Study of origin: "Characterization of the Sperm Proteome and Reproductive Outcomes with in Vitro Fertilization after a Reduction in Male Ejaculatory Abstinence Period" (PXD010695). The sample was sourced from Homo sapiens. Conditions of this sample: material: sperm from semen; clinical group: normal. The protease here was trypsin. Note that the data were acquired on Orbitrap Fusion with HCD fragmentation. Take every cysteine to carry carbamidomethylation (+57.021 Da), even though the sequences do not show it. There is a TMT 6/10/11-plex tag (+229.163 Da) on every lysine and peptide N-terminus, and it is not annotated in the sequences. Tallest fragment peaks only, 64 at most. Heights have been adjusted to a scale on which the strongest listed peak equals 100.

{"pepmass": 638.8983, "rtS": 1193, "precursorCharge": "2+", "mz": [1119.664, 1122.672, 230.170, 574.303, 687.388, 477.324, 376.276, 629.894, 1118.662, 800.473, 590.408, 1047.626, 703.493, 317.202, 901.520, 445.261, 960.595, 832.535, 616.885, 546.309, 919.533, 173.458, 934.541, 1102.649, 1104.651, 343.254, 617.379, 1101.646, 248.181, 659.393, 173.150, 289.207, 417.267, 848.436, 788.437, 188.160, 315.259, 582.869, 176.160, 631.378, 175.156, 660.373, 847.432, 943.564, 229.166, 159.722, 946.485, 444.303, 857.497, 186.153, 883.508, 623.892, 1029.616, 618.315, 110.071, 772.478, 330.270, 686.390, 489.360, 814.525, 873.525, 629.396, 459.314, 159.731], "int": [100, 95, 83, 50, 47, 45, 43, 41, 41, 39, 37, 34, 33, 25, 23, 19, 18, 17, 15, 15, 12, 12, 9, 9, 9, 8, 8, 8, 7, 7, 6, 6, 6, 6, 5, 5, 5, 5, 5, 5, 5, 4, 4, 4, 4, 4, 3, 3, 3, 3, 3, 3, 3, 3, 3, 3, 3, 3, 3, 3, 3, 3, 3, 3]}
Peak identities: 376.28 y1 +K, 477.32 y2 +T, 590.41 y3 +L, 703.49 y4 +L, 832.54 y5 +E, 960.60 y6 +Q, 317.20 b1 +S, 445.26 b2 +Q, 574.30 b3 +E, 687.39 b4 +L, 800.47 b5 +L, 901.52 b6 +T, 459.31 y2-H2O, 814.53 y5-H2O, 943.56 y6-NH3, 883.51 b6-H2O, 289.21 a1, 417.27 a2, 546.31 a3, 659.39 a4, 772.48 a5, 873.53 a6, 629.89 p-H2O(2+), 230.17 tag ion
Plausible peptides:
1. SQELLTK, 99%
PTMs: only the fixed ones | Precursor error: +1.3 ppm | Intensity explained: 55% | Taxon: Homo sapiens | Precursor neutral mass: 1275.782 Da